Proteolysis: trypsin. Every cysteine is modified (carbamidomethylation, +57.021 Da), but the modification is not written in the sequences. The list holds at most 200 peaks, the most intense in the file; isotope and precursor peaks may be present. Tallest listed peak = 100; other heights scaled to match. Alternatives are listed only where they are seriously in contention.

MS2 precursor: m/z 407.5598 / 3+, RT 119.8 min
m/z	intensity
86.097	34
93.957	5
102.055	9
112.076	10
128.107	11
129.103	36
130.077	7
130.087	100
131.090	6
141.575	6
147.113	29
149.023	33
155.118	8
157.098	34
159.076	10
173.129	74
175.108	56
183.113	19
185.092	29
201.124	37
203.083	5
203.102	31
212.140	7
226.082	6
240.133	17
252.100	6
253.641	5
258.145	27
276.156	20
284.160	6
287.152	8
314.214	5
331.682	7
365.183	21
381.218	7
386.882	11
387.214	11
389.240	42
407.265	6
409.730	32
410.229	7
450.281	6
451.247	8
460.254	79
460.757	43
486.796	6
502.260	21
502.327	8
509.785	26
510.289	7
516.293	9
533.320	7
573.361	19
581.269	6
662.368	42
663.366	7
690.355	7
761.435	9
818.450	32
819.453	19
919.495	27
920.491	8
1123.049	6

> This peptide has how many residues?
11 residues in total.

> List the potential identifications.
* TTVTGVEMVRK	99%

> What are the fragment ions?
102.055: imm. E
129.103: y1-H2O
130.087: y1-NH3
131.090: y1-NH3 isotope
147.113: y1
157.098: int(GV)
159.076: int(TG)
173.129: int(TV-CO)
175.108: a2
183.113: int(TV-H2O)
185.092: b2-H2O
201.124: int(TV)
203.102: b2
240.133: int(VTG-H2O)
258.145: int(VTG)
284.160: b3-H2O
331.682: y5^2
381.218: y6^2
387.214: int(MVR)
409.730: y7^2
410.229: y7^2 isotope
451.247: y8-H2O^2
460.254: y8^2
460.757: y8^2 isotope
509.785: y9^2
510.289: y9^2 isotope
516.293: y4-NH3
533.320: y4
662.368: y5
663.366: y5 isotope
761.435: y6
818.450: y7
819.453: y7 isotope
919.495: y8
920.491: y8 isotope

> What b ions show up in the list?
b2.

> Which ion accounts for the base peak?
The annotation at m/z 130.087 is y1-NH3, which stands for the last residue (K), charge 1+ after loss of ammonia.

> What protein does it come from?
Elongation factor Tu (tuf, A0A2T6T270, Helicobacter pylori), residues 12 to 22.

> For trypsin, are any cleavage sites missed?
Total missed: 1 (after R10).